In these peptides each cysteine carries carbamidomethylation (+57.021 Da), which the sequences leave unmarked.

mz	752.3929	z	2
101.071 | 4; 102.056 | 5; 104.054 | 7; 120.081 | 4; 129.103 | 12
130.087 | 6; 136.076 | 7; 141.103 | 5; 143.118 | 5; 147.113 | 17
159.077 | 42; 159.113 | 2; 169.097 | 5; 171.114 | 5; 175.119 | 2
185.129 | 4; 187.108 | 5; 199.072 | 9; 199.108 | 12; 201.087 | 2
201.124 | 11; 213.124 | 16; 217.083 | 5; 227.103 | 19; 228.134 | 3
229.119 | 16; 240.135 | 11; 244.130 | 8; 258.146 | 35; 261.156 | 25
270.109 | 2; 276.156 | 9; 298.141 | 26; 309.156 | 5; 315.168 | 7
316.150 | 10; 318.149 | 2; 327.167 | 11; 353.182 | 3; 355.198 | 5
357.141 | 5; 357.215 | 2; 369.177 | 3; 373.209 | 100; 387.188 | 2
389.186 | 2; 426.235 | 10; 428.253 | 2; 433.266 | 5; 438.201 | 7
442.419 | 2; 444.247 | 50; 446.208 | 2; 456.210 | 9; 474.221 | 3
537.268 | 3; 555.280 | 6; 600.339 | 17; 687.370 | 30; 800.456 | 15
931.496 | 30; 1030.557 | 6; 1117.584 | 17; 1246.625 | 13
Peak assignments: 147.113 (y1 +K), 276.156 (y2 +E), 373.209 (y3 +P), 444.247 (y4 +A), 600.339 (y6 +GV), 687.370 (y7 +S), 800.456 (y8 +L), 931.496 (y9 +M), 1030.557 (y10 +V), 159.077 (b2 +SA), 258.146 (b3 +V), 387.188 (b4 +E), 474.221 (b5 +S), 129.103 (y1-H2O), 130.087 (y1-NH3), 355.198 (y3-H2O), 426.235 (y4-H2O), 240.135 (b3-H2O), 369.177 (b4-H2O), 456.210 (b5-H2O), 555.280 (b6-H2O), 141.103 (int AP-CO), 143.118 (int AV-CO), 159.113 (int SV-CO), 169.097 (int AP), 171.114 (int AV), 187.108 (int SV), 199.072 (int ES-H2O), 199.108 (int PE-CO), 201.124 (int LS), 217.083 (int ES), 227.103 (int PE), 228.134 (int GVA), 229.119 (int VE), 244.130 (int SGV), 298.141 (int APE), 315.168 (int SGVA), 316.150 (int VES), 318.149 (int SVM), 357.215 (int LSGV), 389.186 (int MLSG), 102.056 (imm(E)), 104.054 (imm(M))
Best match: SAVESVMLSGVAPEK
Chance of being right: 0.99
Precursor error: +4.1 ppm
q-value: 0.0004
Protein match: ABC transporter substrate-binding protein (HMPREF9195_00521, A0AA87NSU5)
Residues: 402-416
Residues whose order the peaks leave open: S1-A2, G10-V11

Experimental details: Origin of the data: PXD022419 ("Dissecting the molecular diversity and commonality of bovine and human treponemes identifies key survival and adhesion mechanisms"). Conditions of this sample: organism: Treponema sp. T19; material: cell pellet. Digest: trypsin. Acquired on Q Exactive.